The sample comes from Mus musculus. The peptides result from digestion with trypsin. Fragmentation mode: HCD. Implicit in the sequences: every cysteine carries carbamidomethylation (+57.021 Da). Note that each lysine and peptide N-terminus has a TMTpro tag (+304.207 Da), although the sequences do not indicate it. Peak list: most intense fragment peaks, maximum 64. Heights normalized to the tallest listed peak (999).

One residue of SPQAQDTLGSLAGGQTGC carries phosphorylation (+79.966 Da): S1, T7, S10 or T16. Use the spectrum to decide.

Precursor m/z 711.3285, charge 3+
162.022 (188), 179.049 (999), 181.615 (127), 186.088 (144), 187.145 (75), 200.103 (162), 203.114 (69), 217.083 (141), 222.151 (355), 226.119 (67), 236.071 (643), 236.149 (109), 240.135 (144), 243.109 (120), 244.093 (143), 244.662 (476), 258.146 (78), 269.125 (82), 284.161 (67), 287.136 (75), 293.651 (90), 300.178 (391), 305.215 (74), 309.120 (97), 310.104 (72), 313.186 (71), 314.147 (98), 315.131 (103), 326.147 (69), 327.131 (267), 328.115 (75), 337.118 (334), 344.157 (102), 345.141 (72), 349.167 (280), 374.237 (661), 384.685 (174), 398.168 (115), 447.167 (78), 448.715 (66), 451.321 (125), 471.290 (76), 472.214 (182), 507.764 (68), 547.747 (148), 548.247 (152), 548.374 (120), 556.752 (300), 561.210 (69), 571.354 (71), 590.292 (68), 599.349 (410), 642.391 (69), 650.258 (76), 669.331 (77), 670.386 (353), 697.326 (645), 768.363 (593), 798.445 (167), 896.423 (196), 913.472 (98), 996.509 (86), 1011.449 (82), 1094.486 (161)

The peptide is S(ph)PQAQDTLGSLAGGQTGC, with the modification on S1. Modification at S1 explains b3 at 697.326, b4 at 768.363 and b5 at 896.423; modification at T7 does not. Ion evidence (b3 at 697.326, b4 at 768.363 and b5 at 896.423) fits S1, not S10. Looking at y3 at 337.118, b3 at 697.326 and b4 at 768.363, the match is with S1, not with T16.

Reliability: 99%
Labelled peaks:
179.049  y1
697.326  b3
236.071  y2
768.363  b4
599.349  b3-H3PO4
670.386  b4-H3PO4
337.118  y3
327.131  int QDT-H2O
896.423  b5
472.214  b1
798.445  b5-H3PO4
200.103  int QA
1094.486  b7-H2O
240.135  int LGS-H2O
186.088  int GQ
244.093  int QD
217.083  int DT
243.109  int GGQ
315.131  int AQD
344.157  int GGQT
314.147  int AGGQ
913.472  b6-H3PO4
1011.449  b6
269.125  int GQT-H2O
447.167  y4-H2O
258.146  int LGS
669.331  a3
650.258  y7
471.290  b2-H3PO4
287.136  int GQT
305.215  cleaved tag
345.141  int QDT
561.210  y6-H2O
226.119  int PQ